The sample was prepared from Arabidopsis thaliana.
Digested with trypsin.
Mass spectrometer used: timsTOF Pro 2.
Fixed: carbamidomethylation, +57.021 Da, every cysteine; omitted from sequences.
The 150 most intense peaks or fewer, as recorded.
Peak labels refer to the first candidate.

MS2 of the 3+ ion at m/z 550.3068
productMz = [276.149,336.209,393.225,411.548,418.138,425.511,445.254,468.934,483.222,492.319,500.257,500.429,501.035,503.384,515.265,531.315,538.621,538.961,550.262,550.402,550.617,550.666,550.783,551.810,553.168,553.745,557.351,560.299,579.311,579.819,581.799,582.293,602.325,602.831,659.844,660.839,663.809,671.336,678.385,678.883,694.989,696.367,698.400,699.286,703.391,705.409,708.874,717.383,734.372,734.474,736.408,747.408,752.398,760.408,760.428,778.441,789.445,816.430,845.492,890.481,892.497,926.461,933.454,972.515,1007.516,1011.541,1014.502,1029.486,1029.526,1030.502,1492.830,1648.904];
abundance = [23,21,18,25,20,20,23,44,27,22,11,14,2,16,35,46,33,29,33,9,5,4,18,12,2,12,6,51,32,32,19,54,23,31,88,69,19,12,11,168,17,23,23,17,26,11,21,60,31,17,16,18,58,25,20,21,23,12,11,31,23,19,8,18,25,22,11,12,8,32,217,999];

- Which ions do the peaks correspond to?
  * 560.299 = y5
* 760.428 = y7 +TV
* 1029.526 = y10 +PGD
* 515.265 = y10 2+
* 579.311 = y11 2+ +K
* 678.385 = y13 2+ +VV
* 1492.830 = y14 +H
* 393.225 = b4
* 445.254 = b9 2+
* 602.325 = b12 2+ +TVN
* 659.844 = b13 2+ +D
* 276.149 = b3-H2O
* 972.515 = b10-H2O
* 1648.904 = prec
* 602.831 = b12 2+ 13C

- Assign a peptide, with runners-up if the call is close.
  GVHVVKPGDTVNDIAK (confident, 99%)

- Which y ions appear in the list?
  y5, y7, y10, y11, y13 and y14.